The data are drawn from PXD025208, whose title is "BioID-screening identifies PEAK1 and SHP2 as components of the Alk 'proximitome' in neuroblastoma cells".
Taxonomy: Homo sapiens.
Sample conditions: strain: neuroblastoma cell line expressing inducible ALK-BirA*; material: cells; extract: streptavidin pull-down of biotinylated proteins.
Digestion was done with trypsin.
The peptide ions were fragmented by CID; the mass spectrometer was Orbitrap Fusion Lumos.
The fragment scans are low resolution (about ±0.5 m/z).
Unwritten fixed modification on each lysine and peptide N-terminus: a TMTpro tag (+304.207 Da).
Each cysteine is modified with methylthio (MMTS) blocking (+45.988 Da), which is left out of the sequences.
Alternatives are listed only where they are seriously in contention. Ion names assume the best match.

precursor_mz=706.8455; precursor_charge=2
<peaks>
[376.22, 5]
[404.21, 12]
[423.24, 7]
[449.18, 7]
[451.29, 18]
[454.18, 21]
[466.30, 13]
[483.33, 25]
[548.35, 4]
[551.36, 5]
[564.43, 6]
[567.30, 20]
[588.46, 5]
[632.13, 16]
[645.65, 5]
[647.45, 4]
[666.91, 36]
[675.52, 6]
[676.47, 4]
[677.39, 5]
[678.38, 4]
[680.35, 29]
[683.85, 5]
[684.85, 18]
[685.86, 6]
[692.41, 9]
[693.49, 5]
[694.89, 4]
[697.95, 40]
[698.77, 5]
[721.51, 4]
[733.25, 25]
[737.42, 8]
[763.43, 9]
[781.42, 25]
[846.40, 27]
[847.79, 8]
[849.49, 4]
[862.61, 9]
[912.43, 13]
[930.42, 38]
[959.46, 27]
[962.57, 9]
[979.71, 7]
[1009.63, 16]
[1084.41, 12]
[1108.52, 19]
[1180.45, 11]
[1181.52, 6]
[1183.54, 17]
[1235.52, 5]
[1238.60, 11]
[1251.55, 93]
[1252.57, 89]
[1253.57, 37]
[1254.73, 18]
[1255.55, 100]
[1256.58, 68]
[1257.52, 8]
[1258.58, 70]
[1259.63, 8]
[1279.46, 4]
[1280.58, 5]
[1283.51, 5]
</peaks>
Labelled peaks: 483.33 [y5] | 632.13 [y6 +C] | 733.25 [y7 +T] | 846.40 [y8 +L] | 959.46 [y9 +L] | 454.18 [b1 +C] | 567.30 [b2 +L] | 680.35 [b3 +L] | 781.42 [b4 +T] | 930.42 [b5 +C] | 1084.41 [b7 +PG] | 1181.52 [b8 +P] | 1238.60 [b9 +G] | 466.30 [y5-NH3] | 763.43 [b4-H2O] | 912.43 [b5-H2O] | 697.95 [precursor-H2O++]
Proposed sequence: CLLTCPGPGR
Est. probability: 0.99
Molecular formula: C52[13C]7H102N14[15N]2O15S4
Precursor mass error: -0.3 ppm
Intensity explained: 31%
Backbone bonds with an ion: 8 of 9
Protein: ALK tyrosine kinase receptor (ALK, Q9UM73)
Location: 1255-1264
Termini: one end was not made by the enzyme